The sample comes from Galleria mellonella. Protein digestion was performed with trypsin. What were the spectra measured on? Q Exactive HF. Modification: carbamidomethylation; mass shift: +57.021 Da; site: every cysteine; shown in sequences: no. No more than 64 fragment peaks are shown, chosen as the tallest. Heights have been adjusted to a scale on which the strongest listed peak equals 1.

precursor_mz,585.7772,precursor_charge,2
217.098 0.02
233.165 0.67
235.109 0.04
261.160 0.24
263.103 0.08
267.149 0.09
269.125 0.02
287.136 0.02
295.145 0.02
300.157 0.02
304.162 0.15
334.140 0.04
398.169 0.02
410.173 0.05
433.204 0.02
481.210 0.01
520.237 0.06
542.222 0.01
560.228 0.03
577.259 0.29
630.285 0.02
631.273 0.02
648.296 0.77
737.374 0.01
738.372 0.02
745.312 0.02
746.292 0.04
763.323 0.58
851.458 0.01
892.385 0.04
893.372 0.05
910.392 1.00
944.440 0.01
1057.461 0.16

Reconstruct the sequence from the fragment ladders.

Precursor m/z 585.7772, charge 2+, neutral mass 1169.540 Da.

y series read C-terminus first; origin at water plus a proton (19.018):
y2 304.162: +285.144 = perhaps E + R, or V + W (order unknown)
y3 433.204: +129.042 = E
y4 520.237: +87.033 = S
y5 577.259: +57.022 = G
y6 648.296: +71.037 = A
y7 763.323: +115.027 = D
y8 910.392: +147.069 = F
y9 1057.461: +147.069 = F
Remaining mass between the last y ion and MH+: 113.09 = L/I

The steps fix LFFDAGSE[gap 285.144], where a mass stands for residues that they leave open. L stands for leucine or isoleucine, which have the same mass.

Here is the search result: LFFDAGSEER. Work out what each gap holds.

285.144 Da is ER, whose residues add up to 285.144.
The whole peptide comes to 1169.535 Da, against 1169.540 measured.

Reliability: 99%
Interpreted peaks: 233.165 is a2, 235.109 is FD-CO internal, 261.160 is b2, 263.103 is FD internal, 267.149 is FF-CO internal, 287.136 is y2-NH3, 295.145 is FF internal, 304.162 is y2, 334.140 is FDA internal, 410.173 is FFD internal, 433.204 is y3, 481.210 is FFDA internal, 520.237 is y4, 560.228 is y5-NH3, 577.259 is y5, 630.285 is y6-H2O, 631.273 is y6-NH3, 648.296 is y6, 745.312 is y7-H2O, 746.292 is y7-NH3, 763.323 is y7, 892.385 is y8-H2O, 893.372 is y8-NH3, 910.392 is y8, 1057.461 is y9